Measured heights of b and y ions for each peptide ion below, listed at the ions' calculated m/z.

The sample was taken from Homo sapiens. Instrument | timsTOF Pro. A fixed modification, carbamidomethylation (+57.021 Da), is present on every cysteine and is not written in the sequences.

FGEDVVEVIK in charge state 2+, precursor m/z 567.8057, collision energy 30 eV
205.097/19 (b2+)
260.197/38 (y2+)
334.140/51 (b3+)
359.265/50 (y3+)
449.167/44 (b4+)
488.308/100 (y4+)
548.235/23 (b5+)
587.376/90 (y5+)
647.304/36 (b6+)
686.445/55 (y6+)
776.346/13 (b7+)
801.472/37 (y7+)
930.514/35 (y8+)
987.536/90 (y9+)

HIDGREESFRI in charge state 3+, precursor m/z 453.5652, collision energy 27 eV
419.196/29 (b7++)
435.271/23 (y3+)
462.712/33 (b8++)
497.259/95 (y8++)
522.303/21 (y4+)
536.246/37 (b9++)
554.773/100 (y9++)
611.315/92 (y10++)
780.389/22 (y6+)

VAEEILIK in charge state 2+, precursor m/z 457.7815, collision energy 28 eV
260.197/48 (y2+)
373.281/62 (y3+)
429.198/11 (b4+)
486.365/23 (y4+)
542.282/17 (b5+)
615.408/16 (y5+)
655.366/11 (b6+)
744.450/38 (y6+)
815.487/100 (y7+)

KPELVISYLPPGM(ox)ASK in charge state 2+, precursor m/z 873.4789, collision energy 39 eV
305.182/49 (y3+)
355.198/31 (b3+)
468.282/58 (b4+)
509.239/59 (y5+)
567.350/86 (b5+)
606.292/20 (y6+)
680.434/70 (b6+)
703.344/100 (y7+)
767.466/19 (b7+)
816.428/43 (y8+)
930.529/19 (b8+)
1043.614/54 (b9+)
1066.524/31 (y10+)
1179.608/58 (y11+)
1391.760/23 (y13+)

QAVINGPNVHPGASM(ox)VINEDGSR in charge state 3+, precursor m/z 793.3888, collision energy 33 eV
299.171/100 (b3+)
319.172/52 (y3+)
412.255/8 (b4+)
434.199/19 (y4+)
526.298/49 (b5+)
674.812/59 (y13++)
677.285/29 (y6+)
790.369/58 (y7+)
794.416/95 (b8+)
889.437/30 (y8+)
898.423/47 (y17++)
926.934/41 (y18++)
983.955/18 (y19++)
1030.497/10 (b20++)
1040.497/59 (y20++)
1090.032/47 (y21++)
1348.616/36 (y13+)